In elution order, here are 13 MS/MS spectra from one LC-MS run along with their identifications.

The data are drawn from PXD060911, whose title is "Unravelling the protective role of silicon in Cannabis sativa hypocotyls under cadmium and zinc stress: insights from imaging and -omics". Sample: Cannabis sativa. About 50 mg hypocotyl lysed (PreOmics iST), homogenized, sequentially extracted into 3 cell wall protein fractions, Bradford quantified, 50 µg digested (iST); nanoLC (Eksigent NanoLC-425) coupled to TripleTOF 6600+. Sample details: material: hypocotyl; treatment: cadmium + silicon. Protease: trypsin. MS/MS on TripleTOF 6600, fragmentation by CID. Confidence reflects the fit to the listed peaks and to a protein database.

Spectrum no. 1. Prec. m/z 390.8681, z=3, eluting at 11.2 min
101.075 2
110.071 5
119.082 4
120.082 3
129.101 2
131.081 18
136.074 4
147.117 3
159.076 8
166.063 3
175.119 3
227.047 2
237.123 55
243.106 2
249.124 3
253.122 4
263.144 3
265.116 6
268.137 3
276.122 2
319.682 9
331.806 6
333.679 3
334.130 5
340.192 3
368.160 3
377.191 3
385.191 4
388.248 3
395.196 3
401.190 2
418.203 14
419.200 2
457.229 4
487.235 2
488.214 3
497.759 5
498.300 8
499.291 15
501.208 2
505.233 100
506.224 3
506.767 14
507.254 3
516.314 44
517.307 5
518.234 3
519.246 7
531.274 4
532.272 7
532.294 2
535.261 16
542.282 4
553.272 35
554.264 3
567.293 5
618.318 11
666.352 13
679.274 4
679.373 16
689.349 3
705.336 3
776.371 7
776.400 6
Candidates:
- SAVHSAISNER: 99%
Calculated monoisotopic mass: 1169.5789 Da | Cleavages seen: 9 of 10
What each peak is:
175.119: y1 +R
418.203: y3 +NE
505.233: y4 +S
253.122: y4++
618.318: y5 +I
689.349: y6 +A
776.400: y7 +S
457.229: y8++ +H
506.767: y9++ +V
542.282: y10++ +A
159.076: b2 +SA
395.196: b4 +VH
553.272: b6 +SA
666.352: b7 +I
333.679: b7++
377.191: b8++ +S
487.235: y4-H2O
488.214: y4-NH3
497.759: y9-H2O++
535.261: b6-H2O
268.137: b6-H2O++
131.081: a2
385.191: precursor-NH3+++
110.071: imm(H)

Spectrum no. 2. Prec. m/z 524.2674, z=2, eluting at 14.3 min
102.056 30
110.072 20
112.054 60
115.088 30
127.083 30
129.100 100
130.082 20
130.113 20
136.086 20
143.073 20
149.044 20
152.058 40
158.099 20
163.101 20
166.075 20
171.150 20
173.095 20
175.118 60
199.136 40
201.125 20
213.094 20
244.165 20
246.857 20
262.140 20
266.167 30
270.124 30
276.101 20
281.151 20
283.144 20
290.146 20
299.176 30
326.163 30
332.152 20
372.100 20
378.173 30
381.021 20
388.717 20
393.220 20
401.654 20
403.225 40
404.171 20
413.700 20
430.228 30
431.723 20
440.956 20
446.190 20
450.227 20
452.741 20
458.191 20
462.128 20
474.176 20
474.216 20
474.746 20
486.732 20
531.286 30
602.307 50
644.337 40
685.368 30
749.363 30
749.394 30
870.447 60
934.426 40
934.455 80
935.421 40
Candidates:
- IGQM[Oxidation]AQIDR: 99%
Calculated monoisotopic mass: 1046.5179 Da | Cleavages seen: 6 of 8
What each peak is:
175.118: y1 +R
290.146: y2 +D
403.225: y3 +I
531.286: y4 +Q
749.363: y6 +M[Oxidation]A
934.455: y8 +GQ
299.176: b3 +IGQ
870.447: y8-CH4SO

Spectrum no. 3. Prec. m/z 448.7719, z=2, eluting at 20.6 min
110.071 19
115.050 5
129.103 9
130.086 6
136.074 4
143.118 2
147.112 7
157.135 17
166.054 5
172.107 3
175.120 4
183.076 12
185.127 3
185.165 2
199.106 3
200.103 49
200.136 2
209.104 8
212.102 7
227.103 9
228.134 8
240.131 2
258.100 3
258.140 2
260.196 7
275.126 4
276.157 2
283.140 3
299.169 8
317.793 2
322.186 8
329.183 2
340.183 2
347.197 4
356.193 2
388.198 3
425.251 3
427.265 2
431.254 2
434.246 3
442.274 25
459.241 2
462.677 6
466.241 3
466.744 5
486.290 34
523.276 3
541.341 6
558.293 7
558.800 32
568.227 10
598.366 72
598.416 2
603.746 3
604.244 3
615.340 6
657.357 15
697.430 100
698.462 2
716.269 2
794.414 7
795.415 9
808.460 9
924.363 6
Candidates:
- AQVGVGPIR: 99%
Calculated monoisotopic mass: 895.5240 Da | Cleavages seen: 5 of 8
What each peak is:
175.120: y1 +R
442.274: y4 +GPI
541.341: y5 +V
598.366: y6 +G
697.430: y7 +V
200.103: b2 +AQ
299.169: b3 +V
356.193: b4 +G
425.251: y4-NH3
808.460: y8-NH3
183.076: b2-NH3
172.107: a2
228.134: int. QV

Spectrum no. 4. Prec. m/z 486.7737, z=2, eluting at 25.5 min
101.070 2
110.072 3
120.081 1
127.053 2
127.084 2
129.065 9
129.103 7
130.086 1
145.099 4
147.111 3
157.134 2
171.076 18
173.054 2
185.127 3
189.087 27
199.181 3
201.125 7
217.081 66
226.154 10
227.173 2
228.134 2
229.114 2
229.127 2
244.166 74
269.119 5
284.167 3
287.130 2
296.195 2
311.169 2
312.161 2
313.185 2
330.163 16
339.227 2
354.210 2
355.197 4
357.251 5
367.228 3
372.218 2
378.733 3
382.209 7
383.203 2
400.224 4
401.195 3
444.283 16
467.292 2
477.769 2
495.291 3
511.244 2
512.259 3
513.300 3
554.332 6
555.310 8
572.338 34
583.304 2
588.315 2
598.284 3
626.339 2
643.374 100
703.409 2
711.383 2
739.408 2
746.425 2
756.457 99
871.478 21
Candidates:
- TDLAQSLPK: 99%
Calculated monoisotopic mass: 971.5288 Da | Cleavages seen: 8 of 8
What each peak is:
147.111: y1 +K
244.166: y2 +P
357.251: y3 +L
444.283: y4 +S
572.338: y5 +Q
643.374: y6 +A
756.457: y7 +L
378.733: y7++
871.478: y8 +D
217.081: b2 +TD
330.163: b3 +L
401.195: b4 +A
129.103: y1-H2O
130.086: y1-NH3
226.154: y2-H2O
554.332: y5-H2O
555.310: y5-NH3
626.339: y6-NH3
313.185: y6-H2O++
312.161: b3-H2O
511.244: b5-H2O
598.284: b6-H2O
189.087: a2
477.769: precursor-H2O++
157.134: int. LA-CO
185.127: int. LA
101.070: imm(Q)

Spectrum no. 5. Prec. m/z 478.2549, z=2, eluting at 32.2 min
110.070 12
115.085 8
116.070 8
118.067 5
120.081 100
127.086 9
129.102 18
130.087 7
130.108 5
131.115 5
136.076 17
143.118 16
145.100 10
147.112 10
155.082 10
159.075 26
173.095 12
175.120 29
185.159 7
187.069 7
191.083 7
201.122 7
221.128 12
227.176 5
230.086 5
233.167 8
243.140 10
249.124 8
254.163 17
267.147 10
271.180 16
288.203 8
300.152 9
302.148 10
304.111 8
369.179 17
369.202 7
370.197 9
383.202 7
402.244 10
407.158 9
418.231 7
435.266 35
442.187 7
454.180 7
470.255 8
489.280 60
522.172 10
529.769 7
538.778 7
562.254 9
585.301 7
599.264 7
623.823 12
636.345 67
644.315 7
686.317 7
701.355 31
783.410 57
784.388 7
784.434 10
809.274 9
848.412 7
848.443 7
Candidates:
- ATFFSVQR: 99%
Calculated monoisotopic mass: 954.4923 Da | Cleavages seen: 5 of 7
What each peak is:
175.120: y1 +R
402.244: y3 +VQ
489.280: y4 +S
636.345: y5 +F
783.410: y6 +F
173.095: b2 +AT
383.202: y6-H2O++
155.082: b2-H2O
302.148: b3-H2O
145.100: a2
221.128: int. TF-CO
249.124: int. TF
120.081: imm(F)

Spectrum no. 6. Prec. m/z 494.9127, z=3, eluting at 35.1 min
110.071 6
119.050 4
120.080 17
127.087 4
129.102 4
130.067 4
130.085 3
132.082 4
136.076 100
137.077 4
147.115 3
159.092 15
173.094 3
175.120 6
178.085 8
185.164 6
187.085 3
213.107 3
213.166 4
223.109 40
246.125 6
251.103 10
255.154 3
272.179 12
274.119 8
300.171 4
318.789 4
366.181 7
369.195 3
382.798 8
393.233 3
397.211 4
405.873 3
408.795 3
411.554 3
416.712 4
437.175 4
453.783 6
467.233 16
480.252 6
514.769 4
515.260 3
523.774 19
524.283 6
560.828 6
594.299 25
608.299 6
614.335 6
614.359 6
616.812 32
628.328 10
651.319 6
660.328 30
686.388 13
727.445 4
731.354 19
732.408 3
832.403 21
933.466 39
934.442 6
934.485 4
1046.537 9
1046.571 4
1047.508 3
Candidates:
- YSWLTTHNSFAR: 99%
Calculated monoisotopic mass: 1481.7052 Da | Cleavages seen: 9 of 11
What each peak is:
175.120: y1 +R
480.252: y4 +SFA
594.299: y5 +N
731.354: y6 +H
366.181: y6++
832.403: y7 +T
416.712: y7++
933.466: y8 +T
467.233: y8++
1046.537: y9 +L
523.774: y9++
616.812: y10++ +W
660.328: y11++ +S
251.103: b2 +YS
437.175: b3 +W
651.319: b5 +LT
514.769: y9-H2O++
515.260: y9-NH3++
608.299: y10-NH3++
223.109: a2
246.125: int. SW-CO
274.119: int. SW
300.171: int. WL
110.071: imm(H)
120.080: imm(F)
136.076: imm(Y)
159.092: imm(W)
137.077: imm(Y) isotope

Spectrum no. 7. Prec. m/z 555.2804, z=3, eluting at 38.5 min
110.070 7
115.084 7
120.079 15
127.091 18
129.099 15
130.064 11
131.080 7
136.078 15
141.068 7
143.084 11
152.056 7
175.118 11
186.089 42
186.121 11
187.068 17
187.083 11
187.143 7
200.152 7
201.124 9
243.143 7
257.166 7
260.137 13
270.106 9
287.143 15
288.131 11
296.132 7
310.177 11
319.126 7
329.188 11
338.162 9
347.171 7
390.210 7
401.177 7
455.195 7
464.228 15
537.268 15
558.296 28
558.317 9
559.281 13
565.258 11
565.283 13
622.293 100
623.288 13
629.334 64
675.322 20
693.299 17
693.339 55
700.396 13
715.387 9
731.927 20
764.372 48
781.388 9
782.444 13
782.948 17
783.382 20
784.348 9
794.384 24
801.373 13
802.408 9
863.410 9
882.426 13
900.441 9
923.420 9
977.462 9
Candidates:
- GQTWTLNVAAGTAM[Oxidation]AR: 90%
Calculated monoisotopic mass: 1662.8148 Da | Cleavages seen: 7 of 15
What each peak is:
175.118: y1 +R
464.228: y4 +AM[Oxidation]A
565.283: y5 +T
622.293: y6 +G
693.339: y7 +A
347.171: y7++
764.372: y8 +A
186.089: b2 +GQ
900.441: b8
558.296: y6-CH4SO
629.334: y7-CH4SO
675.322: y7-H2O
338.162: y7-H2O++
537.268: y11-NH3++
270.106: b3-NH3
455.195: b4-H2O
783.382: b7-H2O
784.348: b7-NH3

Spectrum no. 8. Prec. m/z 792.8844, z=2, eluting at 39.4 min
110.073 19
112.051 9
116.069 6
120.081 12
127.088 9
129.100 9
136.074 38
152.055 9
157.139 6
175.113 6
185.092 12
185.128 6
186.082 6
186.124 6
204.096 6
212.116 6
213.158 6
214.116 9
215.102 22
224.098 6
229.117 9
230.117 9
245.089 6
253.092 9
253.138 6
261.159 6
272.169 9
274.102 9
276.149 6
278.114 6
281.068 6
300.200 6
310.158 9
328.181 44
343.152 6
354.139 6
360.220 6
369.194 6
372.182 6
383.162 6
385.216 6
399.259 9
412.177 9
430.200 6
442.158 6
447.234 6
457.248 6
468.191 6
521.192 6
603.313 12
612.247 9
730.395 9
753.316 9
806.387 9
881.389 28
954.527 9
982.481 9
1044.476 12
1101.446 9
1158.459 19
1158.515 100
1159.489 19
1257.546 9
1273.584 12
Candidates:
- VDLVGGYYDAGDNVK: 99%
Calculated monoisotopic mass: 1583.7468 Da | Cleavages seen: 7 of 14
What each peak is:
360.220: y3 +NVK
603.313: y6 +AGD
881.389: y8 +YD
1044.476: y9 +Y
1158.515: y11 +GG
215.102: b2 +VD
328.181: b3 +L
129.100: y1-H2O
457.248: y4-H2O
214.116: int. VGG
278.114: int. GGY
442.158: int. YYD
136.074: imm(Y)

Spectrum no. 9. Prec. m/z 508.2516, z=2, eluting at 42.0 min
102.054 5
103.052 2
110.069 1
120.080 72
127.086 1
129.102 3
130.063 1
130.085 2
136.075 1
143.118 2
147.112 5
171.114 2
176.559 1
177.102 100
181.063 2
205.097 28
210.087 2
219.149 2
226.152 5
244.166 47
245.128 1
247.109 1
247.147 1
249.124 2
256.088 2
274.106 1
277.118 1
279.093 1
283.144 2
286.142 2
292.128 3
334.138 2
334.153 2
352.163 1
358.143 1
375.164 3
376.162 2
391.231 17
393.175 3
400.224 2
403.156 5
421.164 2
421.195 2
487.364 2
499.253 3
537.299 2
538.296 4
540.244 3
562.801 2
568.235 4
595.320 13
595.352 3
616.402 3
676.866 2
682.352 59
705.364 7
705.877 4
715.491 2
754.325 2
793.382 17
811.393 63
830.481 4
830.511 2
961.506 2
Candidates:
- GFESGFFPK: 99%
Calculated monoisotopic mass: 1014.4811 Da | Cleavages seen: 7 of 8
What each peak is:
147.112: y1 +K
244.166: y2 +P
391.231: y3 +F
538.296: y4 +F
595.320: y5 +G
682.352: y6 +S
811.393: y7 +E
205.097: b2 +GF
334.138: b3 +E
421.164: b4 +S
129.102: y1-H2O
130.085: y1-NH3
226.152: y2-H2O
793.382: y7-H2O
403.156: b4-H2O
754.325: b7-H2O
177.102: a2
393.175: a4
245.128: int. FP
249.124: int. FE-CO
277.118: int. FE
292.128: int. SGF
352.163: int. GFF
102.054: imm(E)
120.080: imm(F)

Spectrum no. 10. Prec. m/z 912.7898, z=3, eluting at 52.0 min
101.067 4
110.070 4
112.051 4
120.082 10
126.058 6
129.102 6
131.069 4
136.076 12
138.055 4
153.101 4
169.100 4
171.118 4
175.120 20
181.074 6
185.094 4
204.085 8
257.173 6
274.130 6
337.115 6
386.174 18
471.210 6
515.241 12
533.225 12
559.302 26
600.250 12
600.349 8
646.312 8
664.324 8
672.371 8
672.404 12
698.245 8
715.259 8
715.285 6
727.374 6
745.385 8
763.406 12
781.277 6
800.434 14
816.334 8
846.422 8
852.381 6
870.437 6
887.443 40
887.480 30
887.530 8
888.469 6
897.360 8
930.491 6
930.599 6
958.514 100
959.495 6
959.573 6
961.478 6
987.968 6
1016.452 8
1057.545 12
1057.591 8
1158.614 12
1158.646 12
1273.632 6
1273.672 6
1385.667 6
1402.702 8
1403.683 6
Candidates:
- SATGSFLVTPMNQEDTVASQLNNGVR: 90%
Calculated monoisotopic mass: 2735.3185 Da | Cleavages seen: 12 of 25
What each peak is:
175.120: y1 +R
559.302: y5
672.371: y6 +L
800.434: y7 +Q
887.480: y8 +S
958.514: y9 +A
1057.591: y10 +V
1158.614: y11 +T
1273.632: y12 +D
1402.702: y13 +E
664.324: b7
763.406: b8 +V
870.437: y8-NH3
1385.667: y13-NH3
386.174: b5-H2O
533.225: b6-H2O
646.312: b7-H2O
745.385: b8-H2O
846.422: b9-H2O
600.250: int. PMNQE
120.082: imm(F)

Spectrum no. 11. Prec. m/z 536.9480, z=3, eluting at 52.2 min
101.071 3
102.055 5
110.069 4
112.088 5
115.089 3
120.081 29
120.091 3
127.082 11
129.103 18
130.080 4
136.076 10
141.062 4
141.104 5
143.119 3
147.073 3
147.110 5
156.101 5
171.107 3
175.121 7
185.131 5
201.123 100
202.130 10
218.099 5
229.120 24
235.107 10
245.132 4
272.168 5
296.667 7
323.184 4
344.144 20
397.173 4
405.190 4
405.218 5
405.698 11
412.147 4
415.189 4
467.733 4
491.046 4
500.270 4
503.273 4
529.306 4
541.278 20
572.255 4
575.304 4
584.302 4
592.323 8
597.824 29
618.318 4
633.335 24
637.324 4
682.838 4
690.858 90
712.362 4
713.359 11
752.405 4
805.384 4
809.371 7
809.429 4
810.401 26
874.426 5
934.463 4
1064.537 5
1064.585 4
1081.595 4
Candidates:
- DLDAIFLNDNRFR: 99%
Calculated monoisotopic mass: 1607.8056 Da | Cleavages seen: 6 of 12
What each peak is:
175.121: y1 +R
592.323: y4 +NRF
296.667: y4++
541.278: y8++
597.824: y9++ +I
633.335: y10++ +A
690.858: y11++ +D
229.120: b2 +DL
344.144: b3 +D
415.189: b4 +A
575.304: y4-NH3
1064.537: y8-NH3
397.173: b4-H2O
201.123: a2
112.088: imm(R-NH3)
120.081: imm(F)

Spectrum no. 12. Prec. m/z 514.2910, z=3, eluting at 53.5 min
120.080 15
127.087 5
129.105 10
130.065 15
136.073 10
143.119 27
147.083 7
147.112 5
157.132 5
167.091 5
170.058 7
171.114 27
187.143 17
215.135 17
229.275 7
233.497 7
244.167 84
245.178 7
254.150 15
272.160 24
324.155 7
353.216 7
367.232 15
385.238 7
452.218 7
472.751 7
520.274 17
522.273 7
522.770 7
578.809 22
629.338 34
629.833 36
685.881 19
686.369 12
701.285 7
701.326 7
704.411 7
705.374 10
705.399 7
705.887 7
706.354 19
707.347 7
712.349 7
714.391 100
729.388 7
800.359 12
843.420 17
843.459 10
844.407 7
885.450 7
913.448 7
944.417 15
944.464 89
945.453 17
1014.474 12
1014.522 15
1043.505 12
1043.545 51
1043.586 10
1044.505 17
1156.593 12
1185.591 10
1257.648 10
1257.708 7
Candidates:
- IGITIVTHWFEPK: 99%
Calculated monoisotopic mass: 1539.8449 Da | Cleavages seen: 11 of 12
What each peak is:
147.112: y1 +K
244.167: y2 +P
520.274: y4 +FE
706.354: y5 +W
843.420: y6 +H
944.464: y7 +T
1043.545: y8 +V
522.273: y8++
1156.593: y9 +I
578.809: y9++
1257.648: y10 +T
629.338: y10++
685.881: y11++ +I
714.391: y12++ +G
171.114: b2 +IG
385.238: b4 +IT
705.374: y12-H2O++
705.887: y12-NH3++
367.232: b4-H2O
143.119: a2
254.150: int. GIT-H2O
272.160: int. GIT
120.080: imm(F)
522.770: y8++ isotope

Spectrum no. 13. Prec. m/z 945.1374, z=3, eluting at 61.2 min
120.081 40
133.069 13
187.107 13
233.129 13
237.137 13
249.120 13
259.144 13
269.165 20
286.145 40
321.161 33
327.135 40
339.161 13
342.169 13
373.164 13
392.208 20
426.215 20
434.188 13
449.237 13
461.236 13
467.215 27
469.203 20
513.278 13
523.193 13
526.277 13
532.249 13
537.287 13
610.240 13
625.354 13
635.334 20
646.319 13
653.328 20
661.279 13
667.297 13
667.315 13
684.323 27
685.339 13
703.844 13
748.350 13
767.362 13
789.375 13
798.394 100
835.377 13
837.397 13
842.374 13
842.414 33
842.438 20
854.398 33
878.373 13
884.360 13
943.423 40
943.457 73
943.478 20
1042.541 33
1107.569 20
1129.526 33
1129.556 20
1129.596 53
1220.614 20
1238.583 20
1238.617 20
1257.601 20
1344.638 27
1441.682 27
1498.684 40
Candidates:
- DGLVSNPNDVNLPGPSQSVTSAFQSFR: 90%
Calculated monoisotopic mass: 2832.3678 Da | Cleavages seen: 10 of 26
What each peak is:
537.287: y4
842.414: y7 +SAF
943.457: y8 +T
1042.541: y9 +V
1129.556: y10 +S
1257.601: y11 +Q
1344.638: y12 +S
1441.682: y13 +P
798.394: y15++ +PG
286.145: b3 +DGL
1238.617: b12
667.315: y5-NH3
789.375: y15-H2O++
1220.614: b12-H2O
653.328: int. PNDVNL
120.081: imm(F)